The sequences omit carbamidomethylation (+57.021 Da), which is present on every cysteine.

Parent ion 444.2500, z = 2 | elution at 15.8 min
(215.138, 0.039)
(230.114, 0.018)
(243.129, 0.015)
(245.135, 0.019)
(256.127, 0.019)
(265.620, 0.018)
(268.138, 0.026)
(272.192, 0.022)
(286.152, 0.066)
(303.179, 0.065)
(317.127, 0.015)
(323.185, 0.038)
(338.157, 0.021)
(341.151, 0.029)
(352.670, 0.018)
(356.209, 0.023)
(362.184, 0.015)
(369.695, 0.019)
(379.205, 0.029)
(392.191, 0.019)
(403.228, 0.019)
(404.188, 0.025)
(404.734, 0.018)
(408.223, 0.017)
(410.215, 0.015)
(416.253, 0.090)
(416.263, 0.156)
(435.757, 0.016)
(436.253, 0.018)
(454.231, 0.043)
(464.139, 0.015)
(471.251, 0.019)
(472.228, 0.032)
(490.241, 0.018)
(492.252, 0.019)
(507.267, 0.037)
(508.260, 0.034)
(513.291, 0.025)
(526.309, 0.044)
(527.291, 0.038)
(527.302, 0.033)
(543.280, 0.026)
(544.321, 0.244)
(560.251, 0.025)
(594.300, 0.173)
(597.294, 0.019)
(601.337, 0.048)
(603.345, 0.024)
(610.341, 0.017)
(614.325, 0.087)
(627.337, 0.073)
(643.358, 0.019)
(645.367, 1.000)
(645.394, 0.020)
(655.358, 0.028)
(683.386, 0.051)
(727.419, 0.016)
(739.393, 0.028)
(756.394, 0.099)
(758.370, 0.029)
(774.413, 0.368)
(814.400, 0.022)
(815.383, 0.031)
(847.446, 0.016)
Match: LETQLQR, 99%
Precursor mass error: -2.0 ppm
Backbone bonds with an ion: 5 of 6
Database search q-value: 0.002
From protein: Glutathione S-transferase (CCNA_01182, A0A0H3C5T7)
Location: 141-147
Protein's organism: Caulobacter vibrioides
Observed mass: 886.485 Da
Order not fixed by the main ion series: Q6-R7
Peak identities:
* 215.138 = a(2)
* 230.114 = int TQ
* 286.152 = y(2)-NH3
* 303.179 = y(2)
* 323.185 = y(5)²⁺
* 416.263 = y(3)
* 454.231 = b(4)-H2O
* 526.309 = y(4)-H2O
* 527.291 = y(4)-NH3
* 544.321 = y(4)
* 645.367 = y(5)
* 756.394 = y(6)-H2O
* 774.413 = y(6)

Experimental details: Biological source: Caulobacter vibrioides NA1000. The sample: strain: NA1000; medium: PYE. Digestion of the proteins employed trypsin. Note that the instrument was timsTOF Pro.